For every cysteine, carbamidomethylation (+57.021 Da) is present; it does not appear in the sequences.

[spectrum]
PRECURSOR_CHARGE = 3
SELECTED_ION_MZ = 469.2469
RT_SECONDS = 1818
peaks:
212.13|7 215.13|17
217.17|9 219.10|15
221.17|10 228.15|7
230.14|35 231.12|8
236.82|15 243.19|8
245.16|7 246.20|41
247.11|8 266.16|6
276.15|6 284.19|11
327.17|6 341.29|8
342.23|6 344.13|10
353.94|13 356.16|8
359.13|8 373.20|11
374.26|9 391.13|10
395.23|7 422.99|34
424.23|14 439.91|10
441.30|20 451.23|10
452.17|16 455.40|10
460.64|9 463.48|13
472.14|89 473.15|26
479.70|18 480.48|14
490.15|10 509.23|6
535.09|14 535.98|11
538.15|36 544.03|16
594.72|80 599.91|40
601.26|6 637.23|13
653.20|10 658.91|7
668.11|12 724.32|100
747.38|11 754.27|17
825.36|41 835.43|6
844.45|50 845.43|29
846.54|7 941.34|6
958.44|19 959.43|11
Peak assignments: y2 at 246.20, y4 at 472.14, y4++ at 236.82, y6 at 747.38, y7 at 844.45, y7++ at 422.99, y8 at 958.44, y8++ at 479.70, y9++ at 544.03, y10++ at 594.72, y11++ at 668.11, b2 at 219.10, y2-H2O at 228.15, y11-H2O++ at 658.91, parent-H2O+++ at 463.48, y4 M+1 at 473.15, y7 M+1 at 845.43, y8 M+1 at 959.43
Likeliest peptide: AFTQNPFKPEAR
How sure: very strong
Intensity explained: 43%; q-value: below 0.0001; Source protein: Plipastatin synthase subunit D (ppsD, P94459); Protein positions: 2892-2903; Species: Bacillus subtilis; Observed mass: 1404.719 Da

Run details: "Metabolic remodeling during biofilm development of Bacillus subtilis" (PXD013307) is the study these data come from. Sample source (organism): Bacillus subtilis subsp. subtilis NCIB 3610 = ATCC 6051 = DSM 10. Sample details: strain: NCIB 3610; material: pellicle biofilm cells; time: 32 h. The proteins were cleaved with trypsin. Fragmentation: HCD. Fragment tolerance: 0.5 m/z.